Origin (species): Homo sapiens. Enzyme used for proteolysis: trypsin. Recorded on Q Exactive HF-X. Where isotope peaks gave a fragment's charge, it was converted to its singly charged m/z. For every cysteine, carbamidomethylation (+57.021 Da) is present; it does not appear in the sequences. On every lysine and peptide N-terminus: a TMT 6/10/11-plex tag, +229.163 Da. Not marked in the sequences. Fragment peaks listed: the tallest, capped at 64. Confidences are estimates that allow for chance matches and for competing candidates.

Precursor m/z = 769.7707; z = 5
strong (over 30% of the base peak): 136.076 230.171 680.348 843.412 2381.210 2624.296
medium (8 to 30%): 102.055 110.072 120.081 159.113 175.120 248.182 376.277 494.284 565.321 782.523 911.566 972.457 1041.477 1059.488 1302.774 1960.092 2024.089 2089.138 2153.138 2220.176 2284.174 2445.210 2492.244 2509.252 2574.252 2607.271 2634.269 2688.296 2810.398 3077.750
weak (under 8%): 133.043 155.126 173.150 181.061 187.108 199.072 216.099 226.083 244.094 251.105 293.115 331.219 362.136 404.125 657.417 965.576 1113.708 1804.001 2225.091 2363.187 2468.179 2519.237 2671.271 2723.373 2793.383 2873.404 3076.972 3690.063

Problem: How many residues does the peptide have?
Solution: The peptide is 25 residues long.

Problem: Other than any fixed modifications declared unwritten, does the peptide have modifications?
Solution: Yes. Modification entry: oxidation on M18.

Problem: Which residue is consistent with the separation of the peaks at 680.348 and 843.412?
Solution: The difference is 163.064, which corresponds to tyrosine (Y), residue mass 163.063.

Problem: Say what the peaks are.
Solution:
mz,ion
680.348,b4
136.076,imm. Y
230.171,tag ion
843.412,b5
1960.092,y12-CH4SO
1041.477,b7-H2O
2509.252,y16-CH4SO
2220.176,y14-CH4SO
2089.138,y13-CH4SO
972.457,b6
102.055,imm. E
175.120,y1
1059.488,b7
110.072,imm. H
782.523,y4
565.321,b3
2024.089,y12
2153.138,y13
2284.174,y14
494.284,b2
159.113,internal-SV-CO
911.566,y5
1804.001,y10-CH4SO
133.043,imm. C(cam)
331.219,b1
216.099,internal-NE-CO
244.094,internal-NE
293.115,internal-YE
404.125,internal-NEC
226.083,internal-NE-H2O
2873.404,y19
187.108,internal-SV

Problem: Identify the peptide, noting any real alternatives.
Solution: TYADYESVNECMEGVCKM[Oxidation]YEEHLKR, probability 98%

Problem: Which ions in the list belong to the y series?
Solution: y1, y4, y5, y12, y13, y14 and y19.

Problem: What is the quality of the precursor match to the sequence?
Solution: Error in ppm: -0.4 (calculated m/z 769.7710).

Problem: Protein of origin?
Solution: Enhancer of rudimentary homolog (ERH, P84090), residues 18 to 42.